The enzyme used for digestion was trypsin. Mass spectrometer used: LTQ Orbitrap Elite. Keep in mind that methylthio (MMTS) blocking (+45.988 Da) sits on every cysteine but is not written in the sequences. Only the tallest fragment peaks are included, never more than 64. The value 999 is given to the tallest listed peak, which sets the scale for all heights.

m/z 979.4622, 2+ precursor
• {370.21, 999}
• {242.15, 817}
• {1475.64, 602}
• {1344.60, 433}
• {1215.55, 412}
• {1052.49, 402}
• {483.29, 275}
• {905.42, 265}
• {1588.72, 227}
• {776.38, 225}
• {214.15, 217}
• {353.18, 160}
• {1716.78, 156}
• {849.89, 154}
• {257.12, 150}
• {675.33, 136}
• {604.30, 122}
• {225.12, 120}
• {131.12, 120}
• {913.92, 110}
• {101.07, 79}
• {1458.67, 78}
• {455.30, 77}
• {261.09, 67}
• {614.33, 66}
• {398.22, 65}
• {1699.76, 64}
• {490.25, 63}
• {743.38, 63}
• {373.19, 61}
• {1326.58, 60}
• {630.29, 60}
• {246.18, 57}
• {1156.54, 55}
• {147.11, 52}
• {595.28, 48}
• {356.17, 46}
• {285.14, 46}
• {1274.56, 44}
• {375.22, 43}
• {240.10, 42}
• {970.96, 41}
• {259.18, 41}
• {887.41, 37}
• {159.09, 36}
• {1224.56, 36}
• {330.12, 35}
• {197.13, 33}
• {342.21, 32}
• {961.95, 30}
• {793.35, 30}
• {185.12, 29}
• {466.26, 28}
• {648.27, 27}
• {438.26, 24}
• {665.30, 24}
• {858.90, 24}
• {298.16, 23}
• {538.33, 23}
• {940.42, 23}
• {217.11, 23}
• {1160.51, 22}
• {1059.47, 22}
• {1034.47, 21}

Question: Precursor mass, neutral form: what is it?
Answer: With 1.00728 as the proton mass, (m/z − 1.00728) × 2 = 1956.910 Da.

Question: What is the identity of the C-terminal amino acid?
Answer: Lysine [K].

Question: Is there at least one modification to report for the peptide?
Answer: None.

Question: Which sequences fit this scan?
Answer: IQQIMEYFETANDEVK
Match probability: 0.99
Close rivals: none

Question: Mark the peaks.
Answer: 147.11 [y1] | 246.18 [y2] | 375.22 [y3] | 490.25 [y4] | 604.30 [y5] | 675.33 [y6] | 776.38 [y7] | 905.42 [y8] | 1052.49 [y9] | 1215.55 [y10] | 1344.60 [y11] | 1475.64 [y12] | 1588.72 [y13] | 1716.78 [y14] | 858.90 [y14++] | 242.15 [b2] | 370.21 [b3] | 614.33 [b5] | 743.38 [b6] | 887.41 [y8-H2O] | 1034.47 [y9-H2O] | 1326.58 [y11-H2O] | 1699.76 [y14-NH3] | 849.89 [y14-H2O++] | 913.92 [y15-H2O++] | 225.12 [b2-NH3] | 353.18 [b3-NH3] | 466.26 [b4-NH3] | 214.15 [a2] | 342.21 [a3] | 257.12 [internal-QQ] | 261.09 [internal-ME] | 373.19 [internal-QIM] | 101.07 [imm(Q)]

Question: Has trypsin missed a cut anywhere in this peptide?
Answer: There are none.

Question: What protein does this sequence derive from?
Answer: F-BAR domain-containing protein (HPBE_LOCUS9834, A0A3P7ZEG5), residues 583 to 598.

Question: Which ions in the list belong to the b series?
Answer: b2, b3, b5 and b6.